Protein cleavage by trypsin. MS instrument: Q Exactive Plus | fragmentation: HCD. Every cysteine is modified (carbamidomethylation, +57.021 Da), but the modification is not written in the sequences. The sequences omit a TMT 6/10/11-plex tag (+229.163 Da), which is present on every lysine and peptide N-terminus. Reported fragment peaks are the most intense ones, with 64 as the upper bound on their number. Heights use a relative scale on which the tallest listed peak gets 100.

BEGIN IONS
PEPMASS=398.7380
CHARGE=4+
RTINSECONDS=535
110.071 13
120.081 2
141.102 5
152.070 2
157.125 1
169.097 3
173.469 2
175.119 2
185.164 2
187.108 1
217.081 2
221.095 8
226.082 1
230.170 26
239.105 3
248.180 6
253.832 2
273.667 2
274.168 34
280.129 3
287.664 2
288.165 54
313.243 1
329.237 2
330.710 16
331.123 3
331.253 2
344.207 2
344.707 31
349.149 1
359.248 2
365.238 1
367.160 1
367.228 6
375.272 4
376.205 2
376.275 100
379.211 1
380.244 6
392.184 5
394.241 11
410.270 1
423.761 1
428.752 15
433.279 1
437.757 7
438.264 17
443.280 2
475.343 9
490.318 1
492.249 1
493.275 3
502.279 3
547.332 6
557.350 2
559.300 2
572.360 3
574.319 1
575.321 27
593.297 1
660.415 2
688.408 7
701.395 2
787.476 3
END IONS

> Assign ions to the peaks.
376.275 = y1+; 475.343 = y2+; 367.228 = b1+; 438.264 = b2+; 575.321 = b3+; 288.165 = b3++; 688.408 = b4+; 344.707 = b4++; 787.476 = b5+; 394.241 = b5++; 437.757 = b6++; 502.279 = b7++; 559.300 = b8++; 359.248 = y1-NH3+; 572.360 = y3-NH3+; 701.395 = y4-NH3+; 428.752 = b6-H2O++; 493.275 = b7-H2O++; 410.270 = a2+; 547.332 = a3+; 660.415 = a4+; 169.097 = internal VS-H2O; 187.108 = internal VS; 217.081 = internal SE; 331.123 = internal SEN; 110.071 = Imm-H; 230.170 = whole tag

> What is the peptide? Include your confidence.
HAHLVSENVK (99%)

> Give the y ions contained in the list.
y1 and y2.

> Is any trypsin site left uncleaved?
There are none.